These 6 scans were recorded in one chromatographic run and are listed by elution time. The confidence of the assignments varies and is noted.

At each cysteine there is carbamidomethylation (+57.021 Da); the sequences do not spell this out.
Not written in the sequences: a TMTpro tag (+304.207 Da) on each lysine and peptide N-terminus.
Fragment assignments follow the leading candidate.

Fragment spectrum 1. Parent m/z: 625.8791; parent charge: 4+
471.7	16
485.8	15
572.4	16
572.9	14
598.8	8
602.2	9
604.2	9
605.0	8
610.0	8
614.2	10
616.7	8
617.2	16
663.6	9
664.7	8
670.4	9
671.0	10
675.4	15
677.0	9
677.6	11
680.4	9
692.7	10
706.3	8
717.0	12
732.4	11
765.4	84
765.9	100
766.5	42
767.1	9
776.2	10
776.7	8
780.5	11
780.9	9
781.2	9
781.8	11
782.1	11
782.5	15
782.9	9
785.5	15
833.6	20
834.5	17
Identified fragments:
785.5	y7
717.0	y10++ +SQK
765.9	y11++ +P
732.4	b4
833.6	b5 +T
Potential peptides:
1) LSINTHPSQKPLSITVR as its M+1 isotope, 0.99
Bonds covered: 5 of 16

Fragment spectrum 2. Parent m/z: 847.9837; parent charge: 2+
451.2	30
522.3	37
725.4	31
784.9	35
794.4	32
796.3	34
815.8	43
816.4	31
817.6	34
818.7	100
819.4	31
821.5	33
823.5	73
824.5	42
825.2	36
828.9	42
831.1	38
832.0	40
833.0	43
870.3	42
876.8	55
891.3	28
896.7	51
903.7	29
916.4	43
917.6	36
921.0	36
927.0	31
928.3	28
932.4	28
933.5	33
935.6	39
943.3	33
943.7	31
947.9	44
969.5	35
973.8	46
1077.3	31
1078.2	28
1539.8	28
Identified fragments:
451.2	y1 +K
522.3	y2 +A
969.5	y6
725.4	b3 +CFL
796.3	b4 +A
943.3	b5 +F
Potential peptides:
1) CFLAFTQAK as its M+1 isotope, 0.65

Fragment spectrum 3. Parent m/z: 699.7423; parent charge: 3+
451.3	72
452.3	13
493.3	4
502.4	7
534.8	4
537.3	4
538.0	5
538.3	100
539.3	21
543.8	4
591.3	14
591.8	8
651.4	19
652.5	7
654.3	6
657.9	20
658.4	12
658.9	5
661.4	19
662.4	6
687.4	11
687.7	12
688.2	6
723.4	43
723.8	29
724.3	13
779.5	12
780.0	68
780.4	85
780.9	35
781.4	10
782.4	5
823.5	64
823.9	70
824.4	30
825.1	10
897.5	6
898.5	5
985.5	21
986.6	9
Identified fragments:
451.3	y1 +K
538.3	y2 +S
651.4	y3 +I
897.5	y5 +DM
661.4	b3 +LGW
985.5	b7
493.3	b7++
543.8	b8++ +T
657.9	b10++ +LD
723.4	b11++ +M
780.4	b12++ +I
823.9	b13++ +S
534.8	b8-H2O++
591.3	b9-H2O++
452.3	y1 13C
539.3	y2 13C
652.5	y3 13C
662.4	b3 13C
898.5	y5 13C
986.6	b7 13C
Potential peptides:
1) LGWPAGVTLDMISK as its M+1 isotope, 0.99
Bonds covered: 8 of 13

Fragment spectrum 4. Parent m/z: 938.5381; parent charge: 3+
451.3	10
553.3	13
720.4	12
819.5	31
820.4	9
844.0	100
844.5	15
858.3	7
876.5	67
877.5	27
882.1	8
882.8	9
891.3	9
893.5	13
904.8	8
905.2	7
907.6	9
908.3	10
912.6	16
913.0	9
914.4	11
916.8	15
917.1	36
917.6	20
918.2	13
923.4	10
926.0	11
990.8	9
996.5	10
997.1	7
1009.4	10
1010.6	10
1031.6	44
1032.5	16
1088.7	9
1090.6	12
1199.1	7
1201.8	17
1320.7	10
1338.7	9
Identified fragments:
553.3	y5
876.5	y8 +PLL
1090.6	y10 +TI
1338.7	y12 +M(ox)T
891.3	y17++
720.4	b5
819.5	b6 +V
1031.6	b8 +LV
1088.7	b9 +G
1201.8	b10 +L
912.6	b16++
1199.1	b21++
1320.7	y12-H2O
820.4	b6 13C
877.5	y8 13C
1032.5	b8 13C
Potential peptides:
1) SGGTLVLVGLGSEM(ox)TTIPLLHAAVR as its M+1 isotope, 0.90
Bonds covered: 11 of 24 | Protein: Sorbitol dehydrogenase (SORD, F6XVN0)

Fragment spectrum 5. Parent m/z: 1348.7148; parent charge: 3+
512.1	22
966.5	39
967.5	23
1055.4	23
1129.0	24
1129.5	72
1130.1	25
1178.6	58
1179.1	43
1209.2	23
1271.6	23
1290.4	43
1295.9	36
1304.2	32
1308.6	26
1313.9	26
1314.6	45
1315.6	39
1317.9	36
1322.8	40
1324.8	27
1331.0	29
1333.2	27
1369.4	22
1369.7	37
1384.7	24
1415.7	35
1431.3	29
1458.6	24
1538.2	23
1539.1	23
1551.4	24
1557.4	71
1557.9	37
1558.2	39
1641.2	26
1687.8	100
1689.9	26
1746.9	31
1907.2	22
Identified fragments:
966.5	y6
1129.5	y7 +Y
1415.7	y10 +ATN
1687.8	y13 +GSQ
1209.2	y26+++
1322.8	b6
1055.4	b12++
1129.0	b13++ +F
1178.6	b14++ +V
1314.6	b17++ +GSQ
1689.9	b24++
1538.2	y24-NH3++ or y24-H2O++
Potential peptides:
1) LTKEEILENWNMFVGSQATNYGEDLTK as its M+1 isotope, 0.90
Bonds covered: 9 of 26

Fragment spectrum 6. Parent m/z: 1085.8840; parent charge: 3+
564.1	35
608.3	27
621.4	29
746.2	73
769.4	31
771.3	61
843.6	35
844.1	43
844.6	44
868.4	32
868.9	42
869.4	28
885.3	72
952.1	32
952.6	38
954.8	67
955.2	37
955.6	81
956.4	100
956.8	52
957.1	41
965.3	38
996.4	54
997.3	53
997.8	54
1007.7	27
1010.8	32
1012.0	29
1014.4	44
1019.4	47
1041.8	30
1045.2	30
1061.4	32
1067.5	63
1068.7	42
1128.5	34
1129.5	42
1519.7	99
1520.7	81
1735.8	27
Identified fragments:
771.3	y6
885.3	y7 +N
1128.5	y9 +GW
1735.8	y15
868.9	y15++
1007.7	y17++ +FM
769.4	b4
621.4	b8++
1519.7	b10 +FM
965.3	b14++
1014.4	b15++ +V
843.6	b12-H2O++
1520.7	b10 13C
Potential peptides:
1) TSIYPFLDFMPSPQVVGWNPCLEPR as its M+1 isotope, 0.90
Bonds covered: 8 of 24

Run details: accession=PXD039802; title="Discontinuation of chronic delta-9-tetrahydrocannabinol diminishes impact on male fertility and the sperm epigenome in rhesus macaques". The material is from Macaca mulatta. Recorded for this sample: run type: fraction series; material: seminal fluid; mixed conditions: pre-THC, moderate THC, heavy THC and post-discontinuation samples plus pooled reference. Proteolytic enzyme: trypsin. Data acquired on Orbitrap Fusion. Fragments were measured at unit resolution, so match them within 0.5 m/z.